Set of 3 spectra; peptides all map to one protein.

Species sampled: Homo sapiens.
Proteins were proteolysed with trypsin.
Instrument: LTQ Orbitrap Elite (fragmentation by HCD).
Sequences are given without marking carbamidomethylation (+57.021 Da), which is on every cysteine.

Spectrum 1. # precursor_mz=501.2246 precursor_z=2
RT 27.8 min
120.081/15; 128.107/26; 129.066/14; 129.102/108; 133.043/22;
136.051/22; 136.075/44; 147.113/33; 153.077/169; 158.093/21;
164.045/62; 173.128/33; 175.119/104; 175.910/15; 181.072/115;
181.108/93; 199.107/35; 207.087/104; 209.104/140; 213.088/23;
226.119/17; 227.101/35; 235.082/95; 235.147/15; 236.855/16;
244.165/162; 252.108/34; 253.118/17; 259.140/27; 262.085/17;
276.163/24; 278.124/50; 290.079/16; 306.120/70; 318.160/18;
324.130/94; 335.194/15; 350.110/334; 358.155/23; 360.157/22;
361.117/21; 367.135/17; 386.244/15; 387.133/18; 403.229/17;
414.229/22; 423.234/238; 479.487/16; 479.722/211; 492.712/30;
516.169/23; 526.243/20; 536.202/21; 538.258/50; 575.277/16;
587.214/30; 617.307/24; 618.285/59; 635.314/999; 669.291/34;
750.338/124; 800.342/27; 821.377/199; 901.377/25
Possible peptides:
* [Carbamyl]-HADPDFTR (fairly confident)
Labelled peaks:
mz,ion
635.314,y5+
423.234,y3+
821.377,y7+
153.077,a1+
750.338,y6+
181.072,b1+
175.119,y1+
618.285,y5-NH3+
538.258,y4+
252.108,b2+
492.712,prec-NH3++
259.140,y2-NH3+
617.307,y5-H2O+
276.163,y2+
213.088,int. DP
360.157,int. PDF
158.093,y1-NH3+
318.160,y5++
367.135,b3+
120.081,F immonium

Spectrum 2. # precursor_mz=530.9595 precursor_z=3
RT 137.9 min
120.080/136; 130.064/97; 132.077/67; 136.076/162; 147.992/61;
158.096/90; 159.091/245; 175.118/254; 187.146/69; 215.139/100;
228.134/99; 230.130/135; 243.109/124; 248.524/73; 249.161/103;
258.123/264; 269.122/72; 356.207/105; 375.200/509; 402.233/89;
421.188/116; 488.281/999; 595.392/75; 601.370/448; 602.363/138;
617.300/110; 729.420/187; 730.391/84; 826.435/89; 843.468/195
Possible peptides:
* WAYLTINQLLAER (confident)
Labelled peaks:
mz,ion
488.281,y4+
375.200,y3+
601.370,y5+
258.123,b2+
175.118,y1+
159.091,W immonium
843.468,y7+
729.420,y6+
136.076,Y immonium
230.130,a2+
243.109,int. NQ
421.188,b3+
617.300,b5-H2O+
356.207,y6-H2O++
215.139,int. LT
228.134,int. IN
826.435,y7-NH3+
730.391,b6-H2O+
187.146,int. LT-CO

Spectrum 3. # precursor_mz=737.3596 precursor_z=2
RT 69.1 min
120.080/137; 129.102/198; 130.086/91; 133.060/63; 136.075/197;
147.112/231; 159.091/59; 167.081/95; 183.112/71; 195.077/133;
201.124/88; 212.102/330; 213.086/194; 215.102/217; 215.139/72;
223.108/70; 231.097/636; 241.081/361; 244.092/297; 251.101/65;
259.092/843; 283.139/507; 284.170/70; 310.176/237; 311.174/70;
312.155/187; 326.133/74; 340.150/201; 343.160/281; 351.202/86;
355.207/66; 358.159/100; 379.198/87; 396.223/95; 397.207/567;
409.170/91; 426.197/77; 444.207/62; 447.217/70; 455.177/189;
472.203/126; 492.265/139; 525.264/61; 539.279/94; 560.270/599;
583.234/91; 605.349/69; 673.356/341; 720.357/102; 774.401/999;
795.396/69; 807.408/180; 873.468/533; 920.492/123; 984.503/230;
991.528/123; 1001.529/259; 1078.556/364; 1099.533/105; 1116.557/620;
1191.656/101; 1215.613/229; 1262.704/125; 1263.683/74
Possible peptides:
* EEVDQVTLYSYK (confident)
Labelled peaks:
mz,ion
774.401,y6+
259.092,b2+
231.097,a2+
1116.557,y9+
560.270,y4+
397.207,y3+
873.468,y7+
241.081,b2-H2O+
673.356,y5+
244.092,int. DQ
343.160,int. VDQ
1001.529,y8+
310.176,y2+
147.112,y1+
984.503,y8-NH3+
1215.613,y10+
215.102,int. VD
340.150,b3-H2O+
129.102,y1-H2O+
136.075,Y immonium
455.177,b4-H2O+
492.265,y8-H2O++
472.203,int. EVDQ
1099.533,y9-NH3+
358.159,b3+
130.086,y1-NH3+
583.234,b5-H2O+
201.124,int. VT
379.198,y3-H2O+
215.139,int. TL
183.112,int. VT-H2O
223.108,int. YS-CO
251.101,int. YS
444.207,int. DQVT

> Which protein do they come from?
Inter-alpha-trypsin inhibitor heavy chain H2 (ITIH2, P19823).

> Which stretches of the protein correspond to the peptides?
EEVDQVTLYSYK (65-76), HADPDFTR (574-581), WAYLTINQLLAER (584-596).

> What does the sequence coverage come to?
33 out of 946 residues (3%).